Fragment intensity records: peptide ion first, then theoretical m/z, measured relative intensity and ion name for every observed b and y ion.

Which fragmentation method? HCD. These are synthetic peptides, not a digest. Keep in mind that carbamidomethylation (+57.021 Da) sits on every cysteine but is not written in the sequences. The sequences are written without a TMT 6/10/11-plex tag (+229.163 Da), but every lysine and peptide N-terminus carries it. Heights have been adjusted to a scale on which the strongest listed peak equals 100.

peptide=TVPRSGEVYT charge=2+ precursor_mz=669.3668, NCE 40
(120.066,8) "y1"; (283.129,23) "y2"; (331.218,50) "b1"; (385.740,3) "b5^2"; (414.250,8) "b6^2"
(430.286,95) "b2"; (478.772,100) "b7^2"; (527.339,2) "b3"; (528.306,14) "b8^2"; (609.838,11) "b9^2"
(908.447,16) "y8"; (956.536,17) "b7"; (1007.516,8) "y9"; (1055.605,4) "b8"

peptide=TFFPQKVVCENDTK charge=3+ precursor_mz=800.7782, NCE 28
(331.218,25) "b1"; (477.323,100) "y2"; (604.366,25) "b6^2"; (625.355,50) "b3"; (653.900,75) "b7^2"
(703.434,75) "b8^2"; (888.490,75) "y11^2"; (962.506,100) "b12^2"; (995.467,25) "y6"

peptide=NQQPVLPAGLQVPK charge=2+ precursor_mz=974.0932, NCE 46
(344.213,77) "b1"; (376.276,40) "y1"; (472.272,81) "b2"; (473.328,98) "y2"; (600.330,100) "b3"
(697.383,21) "b4"; (796.451,31) "b5"; (909.536,13) "b6"; (1134.647,2) "b9"

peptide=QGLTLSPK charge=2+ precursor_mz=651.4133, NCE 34
(358.229,58) "b1"; (376.276,17) "y1"; (415.250,23) "b2"; (473.328,100) "y2"; (528.334,39) "b3"
(560.361,46) "y3"; (629.382,45) "b4"; (673.445,22) "y4"; (742.466,24) "b5"; (774.492,25) "y5"
(829.498,32) "b6"; (887.576,5) "y6"; (944.598,23) "y7"

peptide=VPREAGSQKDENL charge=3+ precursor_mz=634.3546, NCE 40
(132.102,5) "y1"; (246.145,6) "y2"; (291.700,17) "b3^2"; (329.239,100) "b1"; (356.221,13) "b4^2"
(391.740,3) "b5^2"; (420.250,5) "b6^2"; (463.766,3) "b7^2"; (527.796,8) "b8^2"; (711.435,2) "b4"
(763.938,6) "b10^2"; (786.913,27) "y12^2"; (847.472,8) "y5"; (885.481,2) "b12^2"; (975.531,2) "y6"
(1054.584,5) "b8"; (1062.563,3) "y7"; (1119.584,5) "y8"; (1190.621,3) "y9"; (1319.664,3) "y10"

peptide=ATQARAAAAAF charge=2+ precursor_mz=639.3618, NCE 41
(166.086,74) "y1"; (237.123,41) "y2"; (301.207,57) "b1"; (379.230,67) "b5^2"; (402.255,28) "b2"
(450.267,37) "b7^2"; (485.785,63) "b8^2"; (521.304,100) "b9^2"; (530.314,96) "b3"; (556.822,37) "b10^2"
(601.351,43) "b4"; (677.373,17) "y7"; (748.410,17) "y8"; (828.489,13) "b6"; (876.469,15) "y9"
(977.516,54) "y10"; (1041.600,13) "b9"

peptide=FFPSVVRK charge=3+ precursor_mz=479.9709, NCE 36
(266.692,6) "y2^2"; (316.226,9) "y3^2"; (365.760,6) "y4^2"; (376.276,86) "y1"; (377.239,60) "b1"
(457.803,63) "y6^2"; (524.307,100) "b2"; (531.337,66) "y7^2"; (621.360,3) "b3"; (708.392,60) "b4"
(807.460,31) "b5"; (817.546,3) "y5"; (906.529,11) "b6"; (914.598,26) "y6"; (1061.667,6) "y7"

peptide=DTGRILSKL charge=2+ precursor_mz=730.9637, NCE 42
(330.187,1) "b4^2"; (345.197,20) "b1"; (446.245,7) "b2"; (479.834,2) "y6^2"; (489.360,9) "y2"
(503.266,3) "b3"; (508.345,5) "y7^2"; (558.869,100) "y8^2"; (576.392,20) "y3"; (659.367,13) "b4"
(665.416,10) "b8^2"; (689.476,20) "y4"; (772.451,2) "b5"; (802.560,12) "y5"; (885.536,2) "b6"
(972.568,4) "b7"; (1015.683,2) "y7"; (1116.730,10) "y8"

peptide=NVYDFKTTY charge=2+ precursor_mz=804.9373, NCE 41
(283.129,1) "y2"; (344.213,100) "b1"; (443.282,42) "b2"; (606.345,17) "b3"; (613.353,5) "b6^2"
(663.877,1) "b7^2"; (721.372,68) "b4"; (741.434,10) "y4"; (868.440,10) "b5"; (888.503,13) "y5"
(1003.530,5) "y6"; (1166.593,4) "y7"; (1265.661,2) "y8"

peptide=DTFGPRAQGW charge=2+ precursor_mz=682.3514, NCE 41
(205.097,14) "y1"; (262.119,10) "y2"; (345.197,43) "b1"; (390.177,3) "y3"; (446.245,31) "b2"
(452.248,16) "b6^2"; (551.796,3) "b8^2"; (580.307,7) "b9^2"; (593.313,43) "b3"; (650.335,83) "b4"
(714.368,13) "y6"; (747.387,5) "b5"; (771.390,13) "y7"; (903.489,3) "b6"; (918.458,20) "y8"
(974.526,5) "b7"; (1019.506,100) "y9"